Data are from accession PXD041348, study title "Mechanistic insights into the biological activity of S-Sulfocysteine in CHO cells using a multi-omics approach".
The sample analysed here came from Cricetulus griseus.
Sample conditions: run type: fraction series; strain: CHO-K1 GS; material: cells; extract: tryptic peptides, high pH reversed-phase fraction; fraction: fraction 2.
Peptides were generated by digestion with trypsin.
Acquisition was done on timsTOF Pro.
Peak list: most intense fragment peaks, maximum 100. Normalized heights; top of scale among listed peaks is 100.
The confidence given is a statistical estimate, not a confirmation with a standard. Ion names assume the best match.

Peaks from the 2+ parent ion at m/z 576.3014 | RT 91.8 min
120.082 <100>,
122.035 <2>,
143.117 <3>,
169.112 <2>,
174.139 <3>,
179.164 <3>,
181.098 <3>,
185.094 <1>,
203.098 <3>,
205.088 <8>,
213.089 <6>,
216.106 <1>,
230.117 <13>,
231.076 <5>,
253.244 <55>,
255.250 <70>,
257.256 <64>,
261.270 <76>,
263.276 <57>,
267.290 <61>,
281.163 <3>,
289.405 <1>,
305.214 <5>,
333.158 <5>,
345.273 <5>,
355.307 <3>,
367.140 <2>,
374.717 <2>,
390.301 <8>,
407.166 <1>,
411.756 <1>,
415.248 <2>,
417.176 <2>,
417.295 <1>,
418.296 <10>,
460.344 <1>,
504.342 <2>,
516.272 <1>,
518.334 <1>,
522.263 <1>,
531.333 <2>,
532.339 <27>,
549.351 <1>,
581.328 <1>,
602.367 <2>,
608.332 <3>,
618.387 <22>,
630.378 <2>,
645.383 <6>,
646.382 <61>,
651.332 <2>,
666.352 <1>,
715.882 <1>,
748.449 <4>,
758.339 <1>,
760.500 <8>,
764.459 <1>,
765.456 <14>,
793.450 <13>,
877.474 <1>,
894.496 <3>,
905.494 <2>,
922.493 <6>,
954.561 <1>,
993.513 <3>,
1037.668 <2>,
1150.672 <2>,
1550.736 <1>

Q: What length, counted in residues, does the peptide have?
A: 7 amino acid residues.

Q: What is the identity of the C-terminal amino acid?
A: Asparagine, i.e. N.

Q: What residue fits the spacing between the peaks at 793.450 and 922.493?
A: The peaks are 129.043 apart, matching glutamate (E) with residue mass 129.043.

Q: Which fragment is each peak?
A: {"b1": 418.296, "b2": 532.339, "b3": 646.382, "b4": 793.450, "b5": 922.493, "y2-NH3": 213.089, "a1": 390.301, "a2": 504.342, "a3": 618.387, "a4": 765.456, "a5": 894.496, "imm(F)": 120.082, "tag ion": 305.214}

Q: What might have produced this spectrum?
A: [TMTpro]-INNFEPN
ID confidence: probable, 90%

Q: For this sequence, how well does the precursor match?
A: m/z calculated: 576.3044. Resulting error: -5.3 ppm.